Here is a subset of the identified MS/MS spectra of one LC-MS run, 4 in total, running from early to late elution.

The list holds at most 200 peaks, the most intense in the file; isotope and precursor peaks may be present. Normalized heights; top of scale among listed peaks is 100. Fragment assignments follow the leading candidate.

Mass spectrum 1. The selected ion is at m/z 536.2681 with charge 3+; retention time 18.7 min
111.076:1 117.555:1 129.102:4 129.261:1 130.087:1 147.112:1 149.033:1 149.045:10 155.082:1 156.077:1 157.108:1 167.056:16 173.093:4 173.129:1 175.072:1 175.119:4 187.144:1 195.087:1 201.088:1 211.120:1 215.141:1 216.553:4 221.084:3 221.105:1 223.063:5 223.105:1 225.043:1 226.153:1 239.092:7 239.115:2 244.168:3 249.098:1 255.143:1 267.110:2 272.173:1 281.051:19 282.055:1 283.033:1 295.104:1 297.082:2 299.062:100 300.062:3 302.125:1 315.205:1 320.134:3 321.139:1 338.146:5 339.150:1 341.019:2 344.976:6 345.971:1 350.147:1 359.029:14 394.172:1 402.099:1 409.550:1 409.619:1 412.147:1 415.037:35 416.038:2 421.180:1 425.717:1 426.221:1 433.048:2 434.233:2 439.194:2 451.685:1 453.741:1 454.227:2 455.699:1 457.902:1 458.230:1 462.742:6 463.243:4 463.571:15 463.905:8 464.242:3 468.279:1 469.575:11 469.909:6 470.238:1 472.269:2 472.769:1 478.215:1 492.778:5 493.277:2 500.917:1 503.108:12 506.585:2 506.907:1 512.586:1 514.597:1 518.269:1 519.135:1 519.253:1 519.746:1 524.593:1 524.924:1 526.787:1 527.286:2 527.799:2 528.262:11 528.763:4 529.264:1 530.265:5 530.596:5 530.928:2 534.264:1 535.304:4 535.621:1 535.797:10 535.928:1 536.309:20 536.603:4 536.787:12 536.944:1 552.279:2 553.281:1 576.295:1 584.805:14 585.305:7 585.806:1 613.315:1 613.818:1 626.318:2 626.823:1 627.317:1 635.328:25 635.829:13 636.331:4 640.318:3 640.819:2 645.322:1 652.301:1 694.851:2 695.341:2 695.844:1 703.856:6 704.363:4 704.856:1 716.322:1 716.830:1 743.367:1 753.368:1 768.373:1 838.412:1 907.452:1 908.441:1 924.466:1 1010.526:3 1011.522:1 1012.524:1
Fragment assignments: 175.119 -> y1, 468.279 -> y3, 434.233 -> y8^2, 462.742 -> y9^2, 528.262 -> y10^2, 584.805 -> y11^2, 635.328 -> y12^2, 703.856 -> y13^2, 469.575 -> y13^3, 768.373 -> y14^2, 512.586 -> y14^3, 201.088 -> b2, 338.146 -> b3, 439.194 -> b4, 552.279 -> b5, 157.108 -> y1-H2O, 425.717 -> y8-NH3^2, 907.452 -> y9-NH3, 453.741 -> y9-H2O^2, 454.227 -> y9-NH3^2, 519.253 -> y10-H2O^2, 576.295 -> y11-NH3^2, 626.318 -> y12-H2O^2, 694.851 -> y13-H2O^2, 695.341 -> y13-NH3^2, 320.134 -> b3-H2O, 421.180 -> b4-H2O, 534.264 -> b5-H2O, 173.093 -> a2, 530.265 -> prec-H2O^3, 321.139 -> b3-H2O 13C, 339.150 -> b3 13C, 426.221 -> y8-NH3^2 13C, 463.243 -> y9^2 13C, 469.909 -> y13^3 13C, 528.763 -> y10^2 13C, 529.264 -> y10^2 13C2, 530.596 -> prec-H2O^3 13C, 530.928 -> prec-H2O^3 13C2, 553.281 -> b5 13C, 585.305 -> y11^2 13C, 585.806 -> y11^2 13C2, 626.823 -> y12-H2O^2 13C, 635.829 -> y12^2 13C, 636.331 -> y12^2 13C2, 695.844 -> y13-NH3^2 13C, 704.363 -> y13^2 13C
Sequence: AEHTLMGPGGSTHRR
Confidence: very high
Chemical formula: C65H107N25O21S; Mass error: +1.9 ppm; Matched intensity: 30%; Bond coverage: 9 of 14; Observed mass: 1605.782 Da

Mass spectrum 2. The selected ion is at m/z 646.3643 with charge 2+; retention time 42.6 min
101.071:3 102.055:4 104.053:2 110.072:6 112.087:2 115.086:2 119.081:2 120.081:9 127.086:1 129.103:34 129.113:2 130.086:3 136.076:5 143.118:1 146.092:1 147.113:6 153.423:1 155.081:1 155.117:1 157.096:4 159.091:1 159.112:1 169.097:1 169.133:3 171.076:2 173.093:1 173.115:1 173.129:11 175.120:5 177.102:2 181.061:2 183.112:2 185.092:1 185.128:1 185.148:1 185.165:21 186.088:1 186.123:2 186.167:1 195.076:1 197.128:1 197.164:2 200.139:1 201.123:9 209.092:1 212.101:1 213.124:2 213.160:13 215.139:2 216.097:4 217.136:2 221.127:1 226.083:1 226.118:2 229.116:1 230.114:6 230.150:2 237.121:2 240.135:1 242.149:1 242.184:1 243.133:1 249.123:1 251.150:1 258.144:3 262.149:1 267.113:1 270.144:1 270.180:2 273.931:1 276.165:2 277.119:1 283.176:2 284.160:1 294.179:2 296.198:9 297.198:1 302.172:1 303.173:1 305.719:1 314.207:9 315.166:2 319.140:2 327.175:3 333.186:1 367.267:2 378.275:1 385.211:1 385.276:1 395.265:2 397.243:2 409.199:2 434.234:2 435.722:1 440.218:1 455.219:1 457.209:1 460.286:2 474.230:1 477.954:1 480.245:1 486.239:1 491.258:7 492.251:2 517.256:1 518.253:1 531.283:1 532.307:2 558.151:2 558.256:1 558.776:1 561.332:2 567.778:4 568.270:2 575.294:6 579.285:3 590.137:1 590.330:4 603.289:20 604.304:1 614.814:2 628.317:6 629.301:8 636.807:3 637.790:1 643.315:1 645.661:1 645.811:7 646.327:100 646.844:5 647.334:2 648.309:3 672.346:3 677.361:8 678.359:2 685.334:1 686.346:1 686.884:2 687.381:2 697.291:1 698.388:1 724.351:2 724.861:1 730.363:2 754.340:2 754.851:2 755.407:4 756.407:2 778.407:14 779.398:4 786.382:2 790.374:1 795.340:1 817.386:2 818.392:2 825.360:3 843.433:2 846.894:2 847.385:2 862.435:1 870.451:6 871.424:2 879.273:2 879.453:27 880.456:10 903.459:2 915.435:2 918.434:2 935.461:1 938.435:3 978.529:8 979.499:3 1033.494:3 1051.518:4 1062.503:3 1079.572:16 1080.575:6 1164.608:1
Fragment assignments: 175.120 -> y1, 276.165 -> y2, 333.186 -> y3, 434.234 -> y4, 491.258 -> y5, 590.330 -> y6, 677.361 -> y7, 778.407 -> y8, 879.453 -> y9, 978.529 -> y10, 1079.572 -> y11, 213.160 -> b2, 314.207 -> b3, 474.230 -> y5-NH3, 862.435 -> y9-NH3, 531.283 -> y11-H2O^2, 296.198 -> b3-H2O, 395.265 -> b4-H2O, 185.165 -> a2, 216.097 -> int GTG, 240.135 -> int VGT-H2O, 258.144 -> int VGT, 284.160 -> int TVT-H2O, 302.172 -> int TVT, 315.166 -> int VGTG, 112.087 -> imm(R-NH3), 129.113 -> imm(R), 186.167 -> a2 13C, 297.198 -> b3-H2O 13C, 678.359 -> y7 13C, 880.456 -> y9 13C, 1080.575 -> y11 13C
Sequence: LVTVTTSVGTGTR
Confidence: very high
Chemical formula: C54H98N16O20; Mass error: -0.2 ppm; Matched intensity: 29%; Bond coverage: 11 of 12; Observed mass: 1290.714 Da

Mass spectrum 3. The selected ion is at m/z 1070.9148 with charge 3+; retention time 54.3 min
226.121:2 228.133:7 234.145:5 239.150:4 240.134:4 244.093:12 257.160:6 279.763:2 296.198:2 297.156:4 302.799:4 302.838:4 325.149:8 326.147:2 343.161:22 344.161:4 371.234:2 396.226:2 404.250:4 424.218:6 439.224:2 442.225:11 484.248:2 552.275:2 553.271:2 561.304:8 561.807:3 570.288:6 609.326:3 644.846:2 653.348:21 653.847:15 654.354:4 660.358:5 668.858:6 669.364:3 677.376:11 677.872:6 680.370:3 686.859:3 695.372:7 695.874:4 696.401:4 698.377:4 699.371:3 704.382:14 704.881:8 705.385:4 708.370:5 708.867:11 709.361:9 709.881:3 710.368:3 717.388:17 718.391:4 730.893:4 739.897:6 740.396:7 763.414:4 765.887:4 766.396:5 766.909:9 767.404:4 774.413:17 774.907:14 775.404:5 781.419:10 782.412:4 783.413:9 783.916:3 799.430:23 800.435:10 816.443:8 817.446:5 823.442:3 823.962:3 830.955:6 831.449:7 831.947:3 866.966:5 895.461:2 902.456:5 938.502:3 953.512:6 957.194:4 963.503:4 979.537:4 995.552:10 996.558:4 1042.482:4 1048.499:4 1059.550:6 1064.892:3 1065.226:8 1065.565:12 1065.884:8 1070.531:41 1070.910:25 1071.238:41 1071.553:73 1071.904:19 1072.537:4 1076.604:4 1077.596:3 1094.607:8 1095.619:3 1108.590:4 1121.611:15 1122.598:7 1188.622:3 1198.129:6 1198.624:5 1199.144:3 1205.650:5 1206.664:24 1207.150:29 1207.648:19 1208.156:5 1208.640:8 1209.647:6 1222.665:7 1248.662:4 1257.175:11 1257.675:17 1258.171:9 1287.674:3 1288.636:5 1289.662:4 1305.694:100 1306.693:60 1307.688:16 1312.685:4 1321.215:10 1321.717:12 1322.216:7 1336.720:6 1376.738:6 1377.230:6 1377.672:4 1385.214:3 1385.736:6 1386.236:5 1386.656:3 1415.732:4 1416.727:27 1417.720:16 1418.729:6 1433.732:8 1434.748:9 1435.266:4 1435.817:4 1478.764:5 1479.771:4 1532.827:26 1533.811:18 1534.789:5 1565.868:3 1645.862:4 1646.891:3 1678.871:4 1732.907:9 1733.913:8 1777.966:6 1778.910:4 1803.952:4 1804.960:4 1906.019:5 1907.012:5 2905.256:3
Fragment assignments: 234.145 -> y2, 404.250 -> y4, 660.358 -> y6, 717.388 -> y7, 816.443 -> y8, 953.512 -> y9, 1121.611 -> y11, 561.304 -> y11^2, 1305.694 -> y13, 653.348 -> y13^2, 1433.732 -> y14, 1532.827 -> y15, 766.909 -> y15^2, 1645.862 -> y16, 823.442 -> y16^2, 1732.907 -> y17, 866.966 -> y17^2, 1803.952 -> y18, 1108.590 -> y22^2, 1206.664 -> y24^2, 1257.175 -> y25^2, 1321.215 -> y26^2, 244.093 -> b2, 343.161 -> b3, 442.225 -> b4, 570.288 -> b5, 698.377 -> b6, 799.430 -> b7, 995.552 -> b9, 1094.607 -> b10, 1222.665 -> b11, 1336.720 -> b12, 668.858 -> b12^2, 704.382 -> b13^2, 1478.764 -> b14, 739.897 -> b14^2, 783.413 -> b15^2, 1678.871 -> b16, 1777.966 -> b17, 1906.019 -> b18, 1198.129 -> b23^2, 699.371 -> y7-H2O, 1287.674 -> y13-H2O, 1288.636 -> y13-NH3, 1415.732 -> y14-H2O, 1416.727 -> y14-NH3, 708.370 -> y14-H2O^2, 708.867 -> y14-NH3^2, 1248.662 -> y25-NH3^2, 1312.685 -> y26-NH3^2, 1376.738 -> y27-NH3^2, 325.149 -> b3-H2O, 424.218 -> b4-H2O, 552.275 -> b5-H2O, 680.370 -> b6-H2O, 781.419 -> b7-H2O, 782.412 -> b7-NH3, 1076.604 -> b10-H2O, 1205.650 -> b11-NH3, 695.372 -> b13-H2O^2, 730.893 -> b14-H2O^2, 774.413 -> b15-H2O^2, 830.955 -> b16-H2O^2, 831.449 -> b16-NH3^2, 1064.892 -> prec-H2O^3, 1065.226 -> prec-NH3^3, 1070.910 -> prec^3, 228.133 -> int VQ, 257.160 -> int QK, 296.198 -> int PVV, 344.161 -> b3 13C, 561.807 -> y11^2 13C, 653.847 -> y13^2 13C, 654.354 -> y13^2 13C2, 669.364 -> b12^2 13C, 695.874 -> b13-H2O^2 13C, 704.881 -> b13^2 13C, 705.385 -> b13^2 13C2, 718.391 -> y7 13C, 740.396 -> b14^2 13C, 767.404 -> y15^2 13C, 783.916 -> b15^2 13C, 800.435 -> b7 13C, 817.446 -> y8 13C, 831.947 -> b16-NH3^2 13C, 996.558 -> b9 13C, 1065.565 -> prec-NH3^3 13C, 1071.238 -> prec^3 13C, 1095.619 -> b10 13C, 1198.624 -> b23^2 13C, 1257.675 -> y25^2 13C, 1258.171 -> y25^2 13C2, 1306.693 -> y13 13C, 1307.688 -> y13 13C2, 1321.717 -> y26^2 13C, 1322.216 -> y26^2 13C2, 1377.230 -> y27-NH3^2 13C, 1417.720 -> y14-NH3 13C, 1418.729 -> y14-NH3 13C2, 1479.771 -> b14 13C, 1733.913 -> y17 13C, 1804.960 -> y18 13C, 1907.012 -> b18 13C
Sequence: ENVVQKTPVVQNAASIVQPSPAHVGQQGLSK
Confidence: very high
Chemical formula: C139H232N42O45; Mass error: +2.1 ppm; Matched intensity: 68%; Bond coverage: 23 of 30; Observed mass: 3209.723 Da

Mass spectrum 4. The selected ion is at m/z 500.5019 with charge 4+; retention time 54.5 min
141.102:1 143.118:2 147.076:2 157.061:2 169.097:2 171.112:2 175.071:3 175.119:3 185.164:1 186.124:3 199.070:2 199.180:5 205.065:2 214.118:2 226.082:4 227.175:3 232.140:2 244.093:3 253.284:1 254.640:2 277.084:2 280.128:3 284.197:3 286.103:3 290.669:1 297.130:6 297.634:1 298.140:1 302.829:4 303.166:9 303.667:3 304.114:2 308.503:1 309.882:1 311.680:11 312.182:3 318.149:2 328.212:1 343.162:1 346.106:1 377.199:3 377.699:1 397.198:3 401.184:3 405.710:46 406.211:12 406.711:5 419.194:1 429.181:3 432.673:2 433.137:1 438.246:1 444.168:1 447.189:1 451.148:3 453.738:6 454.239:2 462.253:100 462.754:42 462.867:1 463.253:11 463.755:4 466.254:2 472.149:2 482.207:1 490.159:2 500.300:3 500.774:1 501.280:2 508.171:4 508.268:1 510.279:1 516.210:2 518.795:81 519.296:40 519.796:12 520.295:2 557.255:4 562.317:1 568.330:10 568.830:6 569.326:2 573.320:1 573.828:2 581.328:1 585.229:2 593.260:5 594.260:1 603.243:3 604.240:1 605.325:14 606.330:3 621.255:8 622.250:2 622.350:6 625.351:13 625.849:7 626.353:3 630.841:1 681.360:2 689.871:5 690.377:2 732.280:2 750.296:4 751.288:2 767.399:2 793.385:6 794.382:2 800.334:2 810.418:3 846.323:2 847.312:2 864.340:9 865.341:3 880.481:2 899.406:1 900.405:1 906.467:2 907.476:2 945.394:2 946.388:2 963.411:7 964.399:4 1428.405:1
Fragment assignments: 175.119 -> y1, 232.140 -> y2, 622.350 -> y5, 311.680 -> y5^2, 377.199 -> y6^2, 810.418 -> y7, 405.710 -> y7^2, 462.253 -> y8^2, 308.503 -> y8^3, 518.795 -> y9^2, 568.330 -> y10^2, 625.351 -> y11^2, 689.871 -> y12^2, 175.071 -> b2, 304.114 -> b3, 451.148 -> b4, 508.171 -> b5, 621.255 -> b6, 750.296 -> b7, 864.340 -> b8, 963.411 -> b9, 508.268 -> y4-NH3, 254.640 -> y4-NH3^2, 605.325 -> y5-NH3, 303.166 -> y5-NH3^2, 793.385 -> y7-NH3, 397.198 -> y7-NH3^2, 906.467 -> y8-NH3, 453.738 -> y8-NH3^2, 510.279 -> y9-NH3^2, 681.360 -> y12-NH3^2, 157.061 -> b2-H2O, 286.103 -> b3-H2O, 433.137 -> b4-H2O, 490.159 -> b5-H2O, 557.255 -> b6-CH4SO, 603.243 -> b6-H2O, 732.280 -> b7-H2O, 846.323 -> b8-H2O, 847.312 -> b8-NH3, 899.406 -> b9-CH4SO, 945.394 -> b9-H2O, 946.388 -> b9-NH3, 147.076 -> a2, 593.260 -> a6, 143.118 -> int GI-CO, 171.112 -> int GI, 186.124 -> int NV-CO, 199.180 -> int IL-CO, 205.065 -> int M[+15.9949]G, 214.118 -> int NV, 226.082 -> int EN-H2O, 227.175 -> int IL, 244.093 -> int EN, 277.084 -> int EM[+15.9949], 284.197 -> int ILG, 318.149 -> int M[+15.9949]GI, 343.162 -> int ENV, 447.189 -> int EM[+15.9949]GI, 303.667 -> y5-NH3^2 13C, 312.182 -> y5^2 13C, 377.699 -> y6^2 13C, 406.211 -> y7^2 13C, 406.711 -> y7^2 13C2, 454.239 -> y8-NH3^2 13C, 462.754 -> y8^2 13C, 463.253 -> y8^2 13C2, 463.755 -> y8^2 13C3, 519.296 -> y9^2 13C, 519.796 -> y9^2 13C2, 520.295 -> y9^2 13C3, 568.830 -> y10^2 13C, 594.260 -> a6 13C, 606.330 -> y5-NH3 13C, 625.849 -> y11^2 13C, 626.353 -> y11^2 13C2, 690.377 -> y12^2 13C, 794.382 -> y7-NH3 13C, 865.341 -> b8 13C, 900.405 -> b9-CH4SO 13C, 907.476 -> y8-NH3 13C
Sequence: SSEM[+15.9949]GIENVILGMPHRGR
Confidence: very high
Chemical formula: C82H139N27O27S2; Mass error: +0.5 ppm; Matched intensity: 89%; Bond coverage: 14 of 17; Observed mass: 1997.978 Da

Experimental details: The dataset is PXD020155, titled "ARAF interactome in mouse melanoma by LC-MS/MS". Sampled organism(s): Mus musculus. Experimental condition: strain: NRAS-mutated mouse melanoma cells; material: cultured melanoma cells; medium: HAM F-12 with 10% fetal bovine serum; extract: anti-ARAF immunoprecipitation, on-bead tryptic digest. Cleavage enzyme: trypsin. MS/MS on Q Exactive HF-X, fragmentation by HCD.